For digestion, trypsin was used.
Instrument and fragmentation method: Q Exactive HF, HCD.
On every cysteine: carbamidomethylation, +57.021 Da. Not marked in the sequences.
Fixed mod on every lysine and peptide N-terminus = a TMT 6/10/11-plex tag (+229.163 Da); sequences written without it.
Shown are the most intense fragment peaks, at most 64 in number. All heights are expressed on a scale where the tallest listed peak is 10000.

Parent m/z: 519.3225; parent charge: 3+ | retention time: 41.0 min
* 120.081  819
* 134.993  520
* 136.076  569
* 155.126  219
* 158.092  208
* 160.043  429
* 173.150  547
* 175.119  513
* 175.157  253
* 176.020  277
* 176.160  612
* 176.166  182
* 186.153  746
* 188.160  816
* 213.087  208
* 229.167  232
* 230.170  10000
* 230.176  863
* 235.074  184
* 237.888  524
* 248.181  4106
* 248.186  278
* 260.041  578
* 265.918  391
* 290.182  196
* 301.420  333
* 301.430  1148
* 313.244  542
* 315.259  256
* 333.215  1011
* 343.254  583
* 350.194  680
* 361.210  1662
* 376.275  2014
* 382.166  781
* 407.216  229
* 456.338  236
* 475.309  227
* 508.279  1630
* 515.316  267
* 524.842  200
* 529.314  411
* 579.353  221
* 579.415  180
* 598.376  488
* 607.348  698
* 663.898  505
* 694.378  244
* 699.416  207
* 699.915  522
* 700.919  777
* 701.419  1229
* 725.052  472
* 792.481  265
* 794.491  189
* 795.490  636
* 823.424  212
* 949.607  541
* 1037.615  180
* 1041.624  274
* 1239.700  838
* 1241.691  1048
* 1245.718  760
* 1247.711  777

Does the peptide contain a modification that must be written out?
No modifications to list.

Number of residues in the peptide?
7 residues in total.

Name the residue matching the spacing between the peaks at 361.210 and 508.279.
A residue mass of 147.068, that of phenylalanine (F), matches the observed gap of 147.069.

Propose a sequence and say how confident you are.
  MFVSEKK (confident)

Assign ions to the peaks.
120.081 = immonium F | 230.170 = tag ion | 333.215 = a1 | 361.210 = b1 | 376.275 = y1 | 475.309 = y4++ | 508.279 = b2 | 524.842 = y5++ | 579.353 = a3 | 598.376 = y6++ | 607.348 = b3 | 694.378 = b4 | 823.424 = b5 | 949.607 = y4

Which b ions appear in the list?
b1, b2, b3, b4 and b5.

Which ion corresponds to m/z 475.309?
The ion y4++ accounts for m/z 475.309: the last 4 residues (SEKK), charge 2+.

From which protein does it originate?
Protein XRP2 (Rp2, Q9EPK2), residues 321 to 327.